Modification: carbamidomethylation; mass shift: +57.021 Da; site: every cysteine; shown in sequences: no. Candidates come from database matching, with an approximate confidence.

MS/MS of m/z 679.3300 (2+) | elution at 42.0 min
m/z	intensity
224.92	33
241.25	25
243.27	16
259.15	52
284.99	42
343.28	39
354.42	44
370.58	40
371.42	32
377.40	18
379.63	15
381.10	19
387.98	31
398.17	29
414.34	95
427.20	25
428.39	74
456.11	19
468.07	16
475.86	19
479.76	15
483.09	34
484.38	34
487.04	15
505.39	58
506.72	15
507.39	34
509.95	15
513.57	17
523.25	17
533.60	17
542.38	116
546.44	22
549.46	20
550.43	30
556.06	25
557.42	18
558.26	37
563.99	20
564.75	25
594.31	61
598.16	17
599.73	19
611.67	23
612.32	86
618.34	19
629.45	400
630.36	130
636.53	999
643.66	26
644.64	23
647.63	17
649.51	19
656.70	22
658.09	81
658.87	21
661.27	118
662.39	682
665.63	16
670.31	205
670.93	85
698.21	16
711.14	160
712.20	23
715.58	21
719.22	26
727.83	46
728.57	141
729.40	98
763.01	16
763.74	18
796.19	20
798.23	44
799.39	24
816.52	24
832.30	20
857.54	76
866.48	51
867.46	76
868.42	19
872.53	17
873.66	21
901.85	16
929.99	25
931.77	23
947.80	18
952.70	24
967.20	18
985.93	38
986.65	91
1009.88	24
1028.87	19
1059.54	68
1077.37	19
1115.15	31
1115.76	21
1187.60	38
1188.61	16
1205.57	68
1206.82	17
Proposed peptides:
- ELEEEVSNFQK[Label:13C(6)]: near certain, 99%
Modified residues: a heavy SILAC label on K11 | Elemental formula: C52[13C]6H90N14O23 | Mass error: -3.7 ppm | Organism: Mus musculus | Measured neutral mass: 1356.645 Da
Identified fragments: y(3) 428.39 | y(4) 542.38 | b(5)-H2O 612.32 | y(5) 629.45 | b(5) 630.36 | precursor-H2O++ 670.31 | y(6) 728.57 | b(7) 816.52 | y(7) 857.54 | y(8) 986.65 | b(9)-H2O 1059.54 | y(9) 1115.76 | b(10)-H2O 1187.60 | b(10) 1205.57

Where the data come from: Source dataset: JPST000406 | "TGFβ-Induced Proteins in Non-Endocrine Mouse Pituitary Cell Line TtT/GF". The biological source of the sample is Mus musculus. TtT/GF cells SILAC-labelled (light Arg/Lys vs 13C6 Arg/Lys); vehicle (light) mixed with TGFβ or SB431542 (heavy) samples; proteins fractionated into about 24 fractions; LC-MS/MS on LTQ Orbitrap. The protease used was trypsin. Data acquired on LTQ Orbitrap. Fragment tolerance: 0.5 m/z.